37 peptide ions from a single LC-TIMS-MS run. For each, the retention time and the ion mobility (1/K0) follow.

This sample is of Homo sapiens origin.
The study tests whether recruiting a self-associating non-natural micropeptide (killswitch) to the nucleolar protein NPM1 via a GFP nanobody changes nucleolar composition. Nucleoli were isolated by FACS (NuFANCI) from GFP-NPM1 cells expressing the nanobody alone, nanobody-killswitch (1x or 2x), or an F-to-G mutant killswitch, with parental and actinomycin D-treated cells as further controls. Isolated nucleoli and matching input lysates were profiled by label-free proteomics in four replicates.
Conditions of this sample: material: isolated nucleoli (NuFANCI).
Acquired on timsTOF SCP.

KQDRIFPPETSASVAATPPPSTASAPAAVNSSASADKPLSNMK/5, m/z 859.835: 34.8 min, 1/K0 1.138
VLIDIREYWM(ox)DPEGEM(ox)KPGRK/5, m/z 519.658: 40.0 min, 1/K0 0.770
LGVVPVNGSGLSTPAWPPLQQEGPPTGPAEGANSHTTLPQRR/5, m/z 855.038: 46.1 min, 1/K0 1.066
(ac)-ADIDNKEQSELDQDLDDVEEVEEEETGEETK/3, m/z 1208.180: 50.4 min, 1/K0 1.117
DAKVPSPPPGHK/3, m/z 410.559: 12.3 min, 1/K0 0.731
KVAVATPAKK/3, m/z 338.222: 11.0 min, 1/K0 0.679
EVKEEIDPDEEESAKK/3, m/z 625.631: 14.7 min, 1/K0 0.845
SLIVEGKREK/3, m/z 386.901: 12.4 min, 1/K0 0.679
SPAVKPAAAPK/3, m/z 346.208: 11.7 min, 1/K0 0.734
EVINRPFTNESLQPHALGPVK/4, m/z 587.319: 33.9 min, 1/K0 0.906
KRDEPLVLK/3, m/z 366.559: 16.3 min, 1/K0 0.712
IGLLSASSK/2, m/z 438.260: 26.4 min, 1/K0 0.788
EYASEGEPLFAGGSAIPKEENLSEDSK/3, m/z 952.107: 37.8 min, 1/K0 1.033
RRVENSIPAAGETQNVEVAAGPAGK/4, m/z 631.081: 23.9 min, 1/K0 0.943
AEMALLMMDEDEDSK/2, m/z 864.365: 42.7 min, 1/K0 1.066
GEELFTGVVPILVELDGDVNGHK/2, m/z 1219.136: 62.4 min, 1/K0 1.304
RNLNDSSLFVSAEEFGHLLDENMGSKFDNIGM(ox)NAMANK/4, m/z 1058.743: 59.2 min, 1/K0 1.151
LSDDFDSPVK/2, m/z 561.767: 26.8 min, 1/K0 0.852
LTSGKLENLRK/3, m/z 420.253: 14.5 min, 1/K0 0.736
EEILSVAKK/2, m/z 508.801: 19.1 min, 1/K0 0.832
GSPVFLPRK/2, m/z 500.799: 22.8 min, 1/K0 0.848
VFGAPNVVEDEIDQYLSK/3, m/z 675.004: 56.8 min, 1/K0 0.895
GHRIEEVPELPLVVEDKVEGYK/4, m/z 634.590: 41.2 min, 1/K0 0.926
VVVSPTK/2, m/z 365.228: 13.0 min, 1/K0 0.713
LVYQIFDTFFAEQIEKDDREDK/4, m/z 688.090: 56.4 min, 1/K0 0.890
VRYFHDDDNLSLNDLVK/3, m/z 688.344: 38.7 min, 1/K0 0.903
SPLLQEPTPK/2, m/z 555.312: 24.7 min, 1/K0 0.883
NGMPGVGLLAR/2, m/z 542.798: 37.8 min, 1/K0 0.881
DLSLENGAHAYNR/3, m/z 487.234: 22.4 min, 1/K0 0.822
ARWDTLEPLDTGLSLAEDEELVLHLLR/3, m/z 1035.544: 63.1 min, 1/K0 1.255
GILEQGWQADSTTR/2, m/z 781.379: 32.0 min, 1/K0 1.024
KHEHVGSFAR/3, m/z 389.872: 10.9 min, 1/K0 0.735
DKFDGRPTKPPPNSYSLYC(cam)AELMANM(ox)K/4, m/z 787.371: 34.6 min, 1/K0 0.904
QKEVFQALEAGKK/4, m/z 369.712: 15.5 min, 1/K0 0.660
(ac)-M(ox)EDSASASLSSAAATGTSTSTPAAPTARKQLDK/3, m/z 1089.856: 27.2 min, 1/K0 1.247
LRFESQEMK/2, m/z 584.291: 19.1 min, 1/K0 0.930
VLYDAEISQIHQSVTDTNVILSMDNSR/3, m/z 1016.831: 48.4 min, 1/K0 1.041